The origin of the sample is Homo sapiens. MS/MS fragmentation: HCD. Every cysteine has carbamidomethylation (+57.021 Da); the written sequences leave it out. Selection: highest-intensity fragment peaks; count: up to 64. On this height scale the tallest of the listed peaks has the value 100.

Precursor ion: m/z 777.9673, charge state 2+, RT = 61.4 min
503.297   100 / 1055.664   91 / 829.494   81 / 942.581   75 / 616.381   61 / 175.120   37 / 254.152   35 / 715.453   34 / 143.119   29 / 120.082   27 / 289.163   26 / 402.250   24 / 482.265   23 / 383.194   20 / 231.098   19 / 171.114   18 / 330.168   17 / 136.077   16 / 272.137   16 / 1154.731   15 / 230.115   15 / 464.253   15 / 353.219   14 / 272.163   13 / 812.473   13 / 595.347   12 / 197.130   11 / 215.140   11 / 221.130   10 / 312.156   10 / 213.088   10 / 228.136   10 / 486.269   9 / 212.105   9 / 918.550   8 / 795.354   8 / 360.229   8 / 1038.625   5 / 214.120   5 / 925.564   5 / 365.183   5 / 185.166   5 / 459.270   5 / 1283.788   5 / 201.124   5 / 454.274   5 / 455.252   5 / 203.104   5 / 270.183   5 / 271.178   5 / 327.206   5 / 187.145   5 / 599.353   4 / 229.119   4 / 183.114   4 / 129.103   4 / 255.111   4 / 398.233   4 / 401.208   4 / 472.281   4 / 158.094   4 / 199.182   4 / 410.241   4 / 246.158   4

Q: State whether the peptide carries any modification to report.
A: Yes, specifically deamidation on Q4.

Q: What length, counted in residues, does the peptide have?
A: The peptide is 14 residues long.

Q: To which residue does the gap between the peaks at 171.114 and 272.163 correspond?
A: The gap equals 101.049 and corresponds to threonine (T), which has a residue mass of 101.048.

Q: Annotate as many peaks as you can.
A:
| m/z | ion |
|---|---|
| 143.119 | a2+ |
| 158.094 | y1-NH3+ |
| 171.114 | b2+ |
| 175.120 | y1+ |
| 187.145 | int(LT-CO) |
| 197.130 | int(LT-H2O) |
| 201.124 | int(Q[Deamidated]V-CO) |
| 203.104 | int(TQ[Deamidated]-CO) |
| 213.088 | int(TQ[Deamidated]-H2O) |
| 214.120 | int(NV) |
| 215.140 | int(LT) |
| 228.136 | int(LN) |
| 229.119 | int(Q[Deamidated]V) |
| 231.098 | int(TQ[Deamidated]) |
| 254.152 | b3-H2O+ |
| 272.137 | y2-NH3+ |
| 272.163 | b3+ |
| 289.163 | y2+ |
| 312.156 | int(TQ[Deamidated]V-H2O) |
| 327.206 | int(LNV) |
| 330.168 | int(TQ[Deamidated]V) |
| 383.194 | b4-H2O+ |
| 401.208 | b4+ |
| 402.250 | y3+ |
| 482.265 | b5-H2O+ |
| 486.269 | y4-NH3+ |
| 503.297 | y4+ |
| 595.347 | b6-H2O+ |
| 599.353 | y5-NH3+ |
| 616.381 | y5+ |
| 715.453 | y6+ |
| 812.473 | y7-NH3+ |
| 829.494 | y7+ |
| 925.564 | y8-NH3+ |
| 942.581 | y8+ |
| 1055.664 | y9+ |
| 1154.731 | y10+ |
| 1283.788 | y11+ |

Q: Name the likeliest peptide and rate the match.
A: {"GLTQ[Deamidated]VLLNVLTLNR": "confident, 99%"}